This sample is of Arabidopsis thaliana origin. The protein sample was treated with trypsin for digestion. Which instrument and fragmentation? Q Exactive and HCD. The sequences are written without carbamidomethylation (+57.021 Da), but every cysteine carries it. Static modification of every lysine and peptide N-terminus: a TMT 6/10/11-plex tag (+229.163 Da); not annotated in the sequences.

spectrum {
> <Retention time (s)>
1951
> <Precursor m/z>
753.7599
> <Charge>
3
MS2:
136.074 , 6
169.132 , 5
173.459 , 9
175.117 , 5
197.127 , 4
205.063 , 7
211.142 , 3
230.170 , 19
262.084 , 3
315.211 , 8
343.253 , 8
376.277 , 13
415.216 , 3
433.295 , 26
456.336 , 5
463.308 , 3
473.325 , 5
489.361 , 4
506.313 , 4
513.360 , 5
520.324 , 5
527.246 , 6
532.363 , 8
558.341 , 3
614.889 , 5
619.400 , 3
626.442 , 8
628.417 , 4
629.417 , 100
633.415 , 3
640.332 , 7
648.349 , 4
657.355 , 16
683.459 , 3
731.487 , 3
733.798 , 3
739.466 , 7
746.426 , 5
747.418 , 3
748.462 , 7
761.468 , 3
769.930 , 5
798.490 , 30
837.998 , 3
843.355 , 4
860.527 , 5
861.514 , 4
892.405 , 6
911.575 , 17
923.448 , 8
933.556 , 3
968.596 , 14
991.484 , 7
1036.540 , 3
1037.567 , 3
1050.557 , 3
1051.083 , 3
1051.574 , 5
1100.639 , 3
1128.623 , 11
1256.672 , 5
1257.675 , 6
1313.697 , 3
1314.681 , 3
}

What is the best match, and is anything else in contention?
1. ILGLGDLGCQGM[+15.9949]GIPVGK: 99%

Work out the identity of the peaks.
  169.13 internal PV-CO
  197.13 internal PV
  205.06 internal GM[+15.9949]
  211.14 internal IP
  230.17 whole tag
  262.08 internal GM[+15.9949]G
  315.21 y4²⁺
  343.25 b1
  376.28 y1
  433.30 y2
  456.34 b2
  513.36 b3
  532.36 y3
  626.44 b4
  629.42 y4
  683.46 b5
  798.49 b6
  911.58 b7
  968.60 b8
  1128.62 b9
  1256.67 b10
  1257.68 b10+i
  1313.70 b11